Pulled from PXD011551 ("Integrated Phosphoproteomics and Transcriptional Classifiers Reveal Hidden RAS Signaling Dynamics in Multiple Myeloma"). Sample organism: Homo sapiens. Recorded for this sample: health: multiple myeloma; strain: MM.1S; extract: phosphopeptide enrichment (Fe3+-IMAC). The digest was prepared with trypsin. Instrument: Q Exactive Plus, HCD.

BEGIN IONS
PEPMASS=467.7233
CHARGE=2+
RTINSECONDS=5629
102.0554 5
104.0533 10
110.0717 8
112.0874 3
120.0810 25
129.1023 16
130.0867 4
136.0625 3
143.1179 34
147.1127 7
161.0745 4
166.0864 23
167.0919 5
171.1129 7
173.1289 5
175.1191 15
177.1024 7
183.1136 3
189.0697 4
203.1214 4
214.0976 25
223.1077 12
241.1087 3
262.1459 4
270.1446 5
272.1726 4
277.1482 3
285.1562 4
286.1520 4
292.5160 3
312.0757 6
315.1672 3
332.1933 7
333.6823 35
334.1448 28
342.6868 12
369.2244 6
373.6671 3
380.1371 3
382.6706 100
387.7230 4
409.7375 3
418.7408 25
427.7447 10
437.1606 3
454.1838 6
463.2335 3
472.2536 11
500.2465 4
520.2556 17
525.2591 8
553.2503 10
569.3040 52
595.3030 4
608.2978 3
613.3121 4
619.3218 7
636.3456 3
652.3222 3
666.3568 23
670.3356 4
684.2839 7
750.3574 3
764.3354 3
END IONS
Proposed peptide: GLPPS[+79.9663]VER
ID confidence: almost certain
Mods: phosphorylation on S5
Theoretical neutral mass: 933.4321 Da
Backbone bonds with an ion: 3 of 7
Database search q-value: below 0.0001
Protein: RNA binding motif protein, X-linked-like-1 (RBMXL1, Q96E39)
Protein positions: 347-354
Taxon: Homo sapiens
Observed mass: 933.432 Da
Order not fixed by the main ion series: G1-L2, P4-E7
Explained peaks: 175.1191 y1 +R, 334.1448 y5 2+, 764.3354 y6 +P, 382.6706 y6 2+, 171.1129 b2 +GL, 286.1520 y2-H2O, 472.2536 y4-H3PO4, 569.3040 y5-H3PO4, 285.1562 y5-H3PO4 2+, 666.3568 y6-H3PO4, 333.6823 y6-H3PO4 2+, 373.6671 y6-H2O 2+, 143.1179 a2, 102.0554 imm E, 112.0874 imm R-NH3